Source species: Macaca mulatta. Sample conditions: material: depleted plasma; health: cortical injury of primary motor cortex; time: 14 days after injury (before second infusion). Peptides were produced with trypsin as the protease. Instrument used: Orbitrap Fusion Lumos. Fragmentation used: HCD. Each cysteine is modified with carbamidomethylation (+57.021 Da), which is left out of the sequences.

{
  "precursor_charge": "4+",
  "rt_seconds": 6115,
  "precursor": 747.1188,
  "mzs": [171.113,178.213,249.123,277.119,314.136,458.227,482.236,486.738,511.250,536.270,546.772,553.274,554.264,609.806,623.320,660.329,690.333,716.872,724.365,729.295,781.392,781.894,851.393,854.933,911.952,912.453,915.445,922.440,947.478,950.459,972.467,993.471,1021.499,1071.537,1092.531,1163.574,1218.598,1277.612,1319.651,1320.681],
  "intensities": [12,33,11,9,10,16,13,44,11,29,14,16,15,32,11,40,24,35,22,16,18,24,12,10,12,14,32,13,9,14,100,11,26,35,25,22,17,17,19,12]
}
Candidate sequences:
1. AVDTVHTPEAAANFELTFVGPQHAGSYR | confident
Mods: none
Formula: C133H197N37O42
Monoisotopic mass: 2984.4417 Da
Share of listed intensity explained: 86%
Backbone bonds with an ion: 18 of 27
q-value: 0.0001
Peak annotations: 482.236 [y4], 553.274 [y5], 690.333 [y6], 915.445 [y8], 458.227 [y8^2], 972.467 [y9], 486.738 [y9^2], 1071.537 [y10], 536.270 [y10^2], 1218.598 [y11], 609.806 [y11^2], 1319.651 [y12], 660.329 [y12^2], 716.872 [y13^2], 781.392 [y14^2], 854.933 [y15^2], 911.952 [y16^2], 947.478 [y17^2], 171.113 [b2], 623.320 [b6], 724.365 [b7], 950.459 [b9], 1021.499 [b10], 511.250 [b10^2], 1092.531 [b11], 546.772 [b11^2], 1163.574 [b12], 1277.612 [b13], 249.123 [TF internal], 277.119 [FE internal], 781.894 [y14^2 iso1], 912.453 [y16^2 iso1]